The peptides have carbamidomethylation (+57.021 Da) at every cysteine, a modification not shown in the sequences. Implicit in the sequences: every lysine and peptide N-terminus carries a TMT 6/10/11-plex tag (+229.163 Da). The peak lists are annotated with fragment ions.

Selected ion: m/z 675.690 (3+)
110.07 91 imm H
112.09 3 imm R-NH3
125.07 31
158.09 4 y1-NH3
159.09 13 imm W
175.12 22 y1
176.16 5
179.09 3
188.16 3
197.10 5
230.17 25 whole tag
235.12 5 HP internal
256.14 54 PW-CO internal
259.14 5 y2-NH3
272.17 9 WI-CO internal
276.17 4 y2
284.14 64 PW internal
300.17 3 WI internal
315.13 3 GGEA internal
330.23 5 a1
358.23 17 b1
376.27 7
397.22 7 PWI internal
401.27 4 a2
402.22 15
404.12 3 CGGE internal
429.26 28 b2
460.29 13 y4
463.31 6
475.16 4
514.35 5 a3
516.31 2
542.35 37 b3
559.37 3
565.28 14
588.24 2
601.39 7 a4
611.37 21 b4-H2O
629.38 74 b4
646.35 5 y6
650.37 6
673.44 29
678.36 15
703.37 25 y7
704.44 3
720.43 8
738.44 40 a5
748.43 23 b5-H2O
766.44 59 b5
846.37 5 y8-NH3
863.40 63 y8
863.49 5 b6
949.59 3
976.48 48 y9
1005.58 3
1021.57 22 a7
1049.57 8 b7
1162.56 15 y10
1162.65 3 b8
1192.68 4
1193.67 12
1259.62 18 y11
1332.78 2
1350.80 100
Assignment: QALSHPWICGGEALTR 99%
Mods: only the fixed ones; Theoretical neutral mass: 2024.0465 Da; Matched intensity: 75%; Bonds covered: 13 of 15; Precursor neutral mass: 2024.048 Da; Residues the ladder does not order: G11-E12, A13-L14

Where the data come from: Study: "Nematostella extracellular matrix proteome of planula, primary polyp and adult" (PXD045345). The sample material stems from Nematostella vectensis. The sample: material: decellularized mesoglea (extracellular matrix). Protein digestion was performed with trypsin. MS used: Q Exactive.